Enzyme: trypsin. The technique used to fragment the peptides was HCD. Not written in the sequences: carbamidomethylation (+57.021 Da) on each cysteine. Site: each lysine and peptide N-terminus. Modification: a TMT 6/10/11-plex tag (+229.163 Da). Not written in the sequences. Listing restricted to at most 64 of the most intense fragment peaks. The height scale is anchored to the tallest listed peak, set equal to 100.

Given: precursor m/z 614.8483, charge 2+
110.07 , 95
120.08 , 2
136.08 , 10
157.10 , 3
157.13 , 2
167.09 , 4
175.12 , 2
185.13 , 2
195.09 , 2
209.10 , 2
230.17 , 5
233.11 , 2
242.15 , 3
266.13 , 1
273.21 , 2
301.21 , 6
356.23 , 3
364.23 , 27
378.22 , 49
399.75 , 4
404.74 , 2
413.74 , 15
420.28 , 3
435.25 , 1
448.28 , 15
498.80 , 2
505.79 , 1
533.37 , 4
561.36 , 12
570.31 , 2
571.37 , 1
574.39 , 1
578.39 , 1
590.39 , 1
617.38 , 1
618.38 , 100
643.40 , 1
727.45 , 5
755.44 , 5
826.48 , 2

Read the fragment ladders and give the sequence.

Precursor record: m/z 614.8483 | charge 2+ | neutral mass 1227.682 Da.

Starting from a proton (1.007), the b series reads from the N-terminus:
b1 301.21: +300.20 = A with the terminal +229.16
b2 448.28: +147.07 = F
b3 561.36: +113.08 = L/I
b4 618.38: +57.02 = G
b5 755.44: +137.06 = H
b6 826.48: +71.04 = A
Final b -> MH+ less water: 384.20 = unidentified residues

What the steps support is AFLGHA{384.20}; they leave the rest open. L is written for L/I.

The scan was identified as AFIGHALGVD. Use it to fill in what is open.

384.20 Da is LGVD, whose residues add up to 384.201.
Calculated mass 1227.681 Da; observed 1227.682 Da.

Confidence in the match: confident, 99%
Annotation: y2 233.11 | b1 301.21 | b2 448.28 | b3 561.36 | b4 618.38 | b5 755.44 | b5++ 378.22 | b6 826.48 | b6++ 413.74 | b8++ 498.80 | b6-H2O++ 404.74 | a1 273.21 | a2 420.28 | a3 533.37 | a4 590.39 | a5 727.45 | int. GV 157.10 | int. AL-CO 157.13 | int. GH-CO 167.09 | int. AL 185.13 | int. GH 195.09 | int. HA 209.10 | int. ALG 242.15 | int. GHA 266.13 | Imm-H 110.07 | Imm-F 120.08 | intact tag 230.17